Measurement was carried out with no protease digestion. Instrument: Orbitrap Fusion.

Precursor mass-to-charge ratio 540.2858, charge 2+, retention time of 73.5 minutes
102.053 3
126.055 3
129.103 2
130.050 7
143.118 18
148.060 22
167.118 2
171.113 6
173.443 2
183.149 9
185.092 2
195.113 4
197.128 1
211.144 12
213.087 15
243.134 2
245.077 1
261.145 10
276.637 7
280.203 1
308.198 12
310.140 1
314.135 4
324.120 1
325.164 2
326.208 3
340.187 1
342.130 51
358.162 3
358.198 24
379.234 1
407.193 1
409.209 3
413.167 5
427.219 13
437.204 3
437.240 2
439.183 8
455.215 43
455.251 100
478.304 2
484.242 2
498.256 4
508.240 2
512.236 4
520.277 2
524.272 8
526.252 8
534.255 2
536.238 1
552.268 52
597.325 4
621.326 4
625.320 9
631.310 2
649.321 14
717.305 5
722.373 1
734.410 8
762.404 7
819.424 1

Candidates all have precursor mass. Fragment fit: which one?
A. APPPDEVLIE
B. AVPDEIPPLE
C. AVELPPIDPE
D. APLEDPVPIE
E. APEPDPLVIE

AVPDEIPPLE, candidate B.

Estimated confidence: almost certain
Fragment ions: y1-H2O 130.050; a2 143.118; y1 148.060; b2 171.113; y2-H2O 243.134; y2 261.145; int IPP 308.198; int PDE-H2O 324.120; y3-H2O 340.187; int PDE 342.130; int DEI 358.162; y3 358.198; y4-H2O 437.240; int PDEI 455.215; y4 455.251; a5 484.242; b5 512.236; int PDEIP 552.268; a6 597.325; b6 625.320; int PDEIPP 649.321; b7 722.373; b8 819.424